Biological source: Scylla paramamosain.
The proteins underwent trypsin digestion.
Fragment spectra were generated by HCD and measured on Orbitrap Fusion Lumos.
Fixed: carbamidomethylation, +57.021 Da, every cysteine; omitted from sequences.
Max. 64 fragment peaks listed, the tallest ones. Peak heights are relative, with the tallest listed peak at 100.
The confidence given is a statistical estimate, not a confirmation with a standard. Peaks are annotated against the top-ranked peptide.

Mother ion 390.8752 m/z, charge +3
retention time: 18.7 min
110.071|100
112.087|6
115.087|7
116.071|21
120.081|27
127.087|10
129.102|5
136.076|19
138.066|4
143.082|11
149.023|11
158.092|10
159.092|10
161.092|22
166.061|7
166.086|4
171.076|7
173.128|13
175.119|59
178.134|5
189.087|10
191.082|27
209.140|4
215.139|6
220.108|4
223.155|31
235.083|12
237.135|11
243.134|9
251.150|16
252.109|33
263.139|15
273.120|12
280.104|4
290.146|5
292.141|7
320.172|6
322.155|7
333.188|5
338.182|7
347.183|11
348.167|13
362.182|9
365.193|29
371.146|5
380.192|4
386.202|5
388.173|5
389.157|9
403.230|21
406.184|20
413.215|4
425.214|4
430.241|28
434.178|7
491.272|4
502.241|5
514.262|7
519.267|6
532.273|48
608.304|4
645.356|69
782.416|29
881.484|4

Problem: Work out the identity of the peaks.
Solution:
175.119	y1 +R
290.146	y2 +D
403.230	y3 +L
532.273	y4 +E
645.356	y5 +I
782.416	y6 +H
189.087	b2 +TS
158.092	y1-17
273.120	y2-17
386.202	y3-17
514.262	y4-18
171.076	b2-18
161.092	a2
209.140	int(VH-28)
215.139	int(IE-28)
223.155	int(HI-28)
237.135	int(VH)
243.134	int(IE)
251.150	int(HI)
320.172	int(TVH-18)
338.182	int(TVH)
362.182	int(HIE-18)
380.192	int(HIE)
425.214	int(STVH)
110.071	Imm-H
112.087	Imm-R-17

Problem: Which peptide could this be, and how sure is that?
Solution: {"TSTVHIELDR": "firm"}

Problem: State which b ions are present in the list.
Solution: b2.

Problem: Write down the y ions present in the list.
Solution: y1, y2, y3, y4, y5 and y6.